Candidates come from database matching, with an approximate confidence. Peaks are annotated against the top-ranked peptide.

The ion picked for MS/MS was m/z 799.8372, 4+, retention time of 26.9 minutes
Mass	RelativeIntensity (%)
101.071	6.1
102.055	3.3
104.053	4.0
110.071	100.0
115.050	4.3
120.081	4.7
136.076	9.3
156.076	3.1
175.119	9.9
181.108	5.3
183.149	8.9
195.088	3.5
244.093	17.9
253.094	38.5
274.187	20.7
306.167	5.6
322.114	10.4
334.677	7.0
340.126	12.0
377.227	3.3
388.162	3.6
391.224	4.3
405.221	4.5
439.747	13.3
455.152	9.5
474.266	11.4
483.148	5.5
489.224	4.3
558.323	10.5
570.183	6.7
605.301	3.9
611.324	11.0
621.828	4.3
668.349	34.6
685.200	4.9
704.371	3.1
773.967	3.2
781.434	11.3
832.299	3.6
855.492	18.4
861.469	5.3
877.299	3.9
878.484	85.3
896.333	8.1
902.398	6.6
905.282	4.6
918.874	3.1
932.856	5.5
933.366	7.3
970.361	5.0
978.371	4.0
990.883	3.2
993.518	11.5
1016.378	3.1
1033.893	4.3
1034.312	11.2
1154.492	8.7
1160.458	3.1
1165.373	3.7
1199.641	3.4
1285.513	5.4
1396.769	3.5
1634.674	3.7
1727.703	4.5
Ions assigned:
175.119 → y1 +R
274.187 → y2 +V
474.266 → y4 +AE
611.324 → y5 +H
306.167 → y5²⁺
668.349 → y6 +G
334.677 → y6²⁺
781.434 → y7 +L
391.224 → y7²⁺
878.484 → y8 +P
439.747 → y8²⁺
993.518 → y9 +D
340.126 → b3 +SDH
455.152 → b4 +D
570.183 → b5 +D
685.200 → b6 +D
905.282 → b8 +GY
1165.373 → b10 +EM
896.333 → b15²⁺
1033.893 → b17²⁺ +FQ
861.469 → y8-NH3
322.114 → b3-H2O
877.299 → a8
195.088 → internal GH
253.094 → internal DH
483.148 → internal DHDD
605.301 → internal PLGHAE
101.071 → Q immonium
102.055 → E immonium
104.053 → M immonium
110.071 → H immonium
120.081 → F immonium
136.076 → Y immonium
Interpretation: SDHDDDGYEMPDREEFQHDPLGHAEVR (0.99)
Modifications: none; Molecular formula: C133H190N40O51S; Share of listed intensity explained: 73%; Precursor neutral mass: 3195.320 Da

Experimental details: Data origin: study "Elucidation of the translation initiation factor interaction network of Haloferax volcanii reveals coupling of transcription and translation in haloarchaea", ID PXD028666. The origin of the sample is Haloferax volcanii. The protease here was trypsin. Fragmentation was carried out by HCD, with LTQ Orbitrap Velos as the instrument.